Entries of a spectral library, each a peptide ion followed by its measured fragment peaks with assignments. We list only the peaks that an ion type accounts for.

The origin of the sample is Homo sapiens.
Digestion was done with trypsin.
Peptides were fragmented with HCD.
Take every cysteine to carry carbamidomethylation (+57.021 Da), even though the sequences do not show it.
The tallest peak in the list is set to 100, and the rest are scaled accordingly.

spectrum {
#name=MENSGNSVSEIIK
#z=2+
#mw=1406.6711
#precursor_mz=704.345
102.055 12 immonium E
104.053 76 immonium M
129.102 42 y1-H2O
130.086 35 y1-NH3
147.113 71 y1
202.082 26 NS internal
226.081 9 EN-H2O internal
233.096 71 a2
244.091 11 EN internal
260.196 38 y2
261.090 100 b2
373.280 11 y3
375.132 11 b3
589.350 40 y5
688.423 25 y6
695.822 9 precursor-NH3^2+
775.456 36 y7
889.490 15 y8
946.506 49 y9
1033.545 39 y10
1130.561 10 y11-NH3
1147.596 52 y11
}
Conf.: 0.99

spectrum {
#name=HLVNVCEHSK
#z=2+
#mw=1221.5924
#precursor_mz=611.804
86.097 6 immonium L/I
110.072 100 immonium H
129.102 19 y1-H2O
130.086 5 y1-NH3
147.113 12 y1
223.155 63 a2
225.098 5 HS internal
234.145 12 y2
251.150 77 b2
332.208 15 b3-H2O
350.220 7 b3
353.193 4 y3-H2O
371.204 12 y3
495.235 6 b8^2+
500.247 4 y4
529.744 2 b9-H2O^2+
538.749 4 b9^2+
563.329 4 b5
602.796 11 precursor-H2O^2+
660.277 9 y5
759.339 4 y6
852.400 6 b7
873.388 16 y7
954.442 5 y8-H2O
972.456 42 y8
1085.547 11 y9
}
Conf.: 0.99

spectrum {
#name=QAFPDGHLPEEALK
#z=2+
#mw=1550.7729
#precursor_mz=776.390
110.072 32 immonium H
120.081 89 immonium F
129.102 76 y1-H2O
130.087 39 y1-NH3
147.113 43 y1
172.108 30 a2
182.092 30 b2-H2O
183.076 10 b2-NH3
200.103 66 b2
227.102 27 PE internal
260.197 23 y2
270.108 10 PDG internal
308.173 11 GHL internal
329.160 9 b3-H2O
330.144 19 b3-NH3
331.234 11 y3
347.171 40 b3
356.146 35 PEE internal
407.166 22 PDGH internal
427.185 34 PEEA internal
460.277 8 y4
520.253 47 PDGHL internal
540.266 23 PEEAL internal
603.309 11 y11^2+
686.371 100 y6
736.309 23 b7-NH3
799.454 29 y7
848.410 9 b8-H2O
849.393 23 b8-NH3
993.533 11 y9
1204.526 8 b11-NH3
1205.611 32 y11
}
Conf.: 0.90

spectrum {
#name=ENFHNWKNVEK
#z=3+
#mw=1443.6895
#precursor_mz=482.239
110.072 84 immonium H
120.082 40 immonium F
129.103 100 y1-H2O
130.087 42 y1-NH3
147.114 37 y1
159.093 16 immonium W
186.124 19 NV-CO internal
214.120 12 NV internal
226.083 15 b2-H2O
252.111 16 HN internal
258.146 33 y2-H2O
276.158 19 y2
285.135 23 FH internal
315.182 4 WK internal
375.226 11 y3
399.178 4 NFH internal
459.247 5 y7^2+
472.244 5 y4-NH3
476.239 15 precursor-H2O^3+
489.272 26 y4
510.211 20 b4-H2O
527.779 18 y8^2+
601.315 5 y9^2+
617.365 15 y5
624.254 40 b5-H2O
658.336 17 y10^2+
803.444 10 y6
917.490 14 y7
938.424 5 b7-H2O
}
Conf.: 0.99

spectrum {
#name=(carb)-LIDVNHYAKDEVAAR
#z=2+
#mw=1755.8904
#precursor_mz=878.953
129.102 58 a1
136.076 18 immonium Y
157.097 34 b1
175.119 38 y1
229.118 11 ID internal
252.109 9 NH internal
270.181 18 b2
301.130 8 HY internal
317.193 11 y3
385.208 37 b3
415.183 21 DEVA internal
416.262 19 y4
442.231 8 IDVN internal
484.278 12 b4
545.304 42 y5
580.296 38 y10^2+
628.805 8 y11-NH3^2+
637.317 29 y11^2+
660.331 27 y6
678.339 14 y12-NH3^2+
686.852 33 y12^2+
718.352 8 b6-NH3
735.378 17 b6
735.858 8 y13-NH3^2+
744.365 20 y13^2+
788.427 27 y7
792.397 8 y14-NH3^2+
800.907 27 y14^2+
859.463 85 y8
870.440 39 precursor-NH3^2+
1022.527 100 y9
1159.586 44 y10
1256.602 15 y11-NH3
1273.628 64 y11
1372.701 13 y12
1470.686 12 y13-NH3
1487.726 31 y13
}
Conf.: 0.99